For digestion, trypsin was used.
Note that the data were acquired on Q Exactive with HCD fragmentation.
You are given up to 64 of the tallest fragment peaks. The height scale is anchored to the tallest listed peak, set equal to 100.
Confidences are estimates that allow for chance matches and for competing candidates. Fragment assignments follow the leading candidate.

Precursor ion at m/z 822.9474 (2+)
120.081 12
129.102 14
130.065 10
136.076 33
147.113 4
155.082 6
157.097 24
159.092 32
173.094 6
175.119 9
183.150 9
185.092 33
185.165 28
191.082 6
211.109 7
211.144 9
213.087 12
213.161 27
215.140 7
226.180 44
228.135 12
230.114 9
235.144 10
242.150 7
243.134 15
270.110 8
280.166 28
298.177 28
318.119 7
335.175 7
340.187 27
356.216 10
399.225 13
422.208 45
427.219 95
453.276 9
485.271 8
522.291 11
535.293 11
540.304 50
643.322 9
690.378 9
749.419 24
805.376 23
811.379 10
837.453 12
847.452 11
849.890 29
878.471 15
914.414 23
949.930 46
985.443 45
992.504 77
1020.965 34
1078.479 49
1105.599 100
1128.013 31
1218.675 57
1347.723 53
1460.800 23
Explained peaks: 1105.599: y10, 427.219: b4, 992.504: y9, 1218.675: y11, 1347.723: y12, 540.304: b5, 422.208: y4, 185.092: b2, 298.177: b3, 280.166: b3-18, 340.187: internal PIE, 157.097: a2, 749.419: y7, 1460.800: y13, 878.471: y8, 243.134: internal IE, 129.102: y1-18, 399.225: a4, 228.135: internal IN, 522.291: b5-18, 535.293: y5, 356.216: internal IEI, 183.150: internal PI-28, 211.144: internal PI, 215.140: internal TL, 335.175: y3, 147.113: y1
Peptide call: SPIEIINETLLSGMK
Reliability: 99%
Mods: none; Chemical formula: C72H125N17O24S; Monoisotopic mass: 1643.8804 Da; Error: -0.1 ppm; Measured neutral mass: 1643.880 Da; Order not fixed by the main ion series: S1-P2, T9-L10, G13-M14